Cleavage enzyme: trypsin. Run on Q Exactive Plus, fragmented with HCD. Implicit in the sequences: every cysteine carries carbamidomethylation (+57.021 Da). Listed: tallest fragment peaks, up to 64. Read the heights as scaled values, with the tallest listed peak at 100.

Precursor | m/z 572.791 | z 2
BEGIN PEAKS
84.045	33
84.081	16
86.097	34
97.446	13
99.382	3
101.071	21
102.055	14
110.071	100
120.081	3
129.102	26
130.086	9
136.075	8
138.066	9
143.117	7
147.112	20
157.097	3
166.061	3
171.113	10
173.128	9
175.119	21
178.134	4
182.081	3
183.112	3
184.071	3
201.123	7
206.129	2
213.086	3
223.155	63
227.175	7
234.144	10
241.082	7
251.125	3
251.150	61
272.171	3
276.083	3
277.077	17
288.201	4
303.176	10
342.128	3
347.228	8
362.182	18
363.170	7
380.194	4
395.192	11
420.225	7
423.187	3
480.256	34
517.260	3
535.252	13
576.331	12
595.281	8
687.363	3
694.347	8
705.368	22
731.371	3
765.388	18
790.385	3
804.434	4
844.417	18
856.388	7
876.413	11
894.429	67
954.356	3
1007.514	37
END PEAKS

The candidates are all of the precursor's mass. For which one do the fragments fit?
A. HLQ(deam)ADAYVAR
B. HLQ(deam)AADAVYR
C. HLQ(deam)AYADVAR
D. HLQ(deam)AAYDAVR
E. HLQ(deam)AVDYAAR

E, peptide HLQ(deam)AVDYAAR.

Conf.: 0.99
What each peak is: 86.097 (imm. L/I) | 110.071 (imm. H) | 136.075 (imm. Y) | 143.117 (internal AV-CO) | 171.113 (internal AV) | 175.119 (y1) | 223.155 (a2) | 251.150 (b2) | 362.182 (b3-H2O) | 380.194 (b3) | 480.256 (y4) | 595.281 (y5) | 694.347 (y6) | 765.388 (y7) | 876.413 (y8-H2O) | 894.429 (y8) | 1007.514 (y9)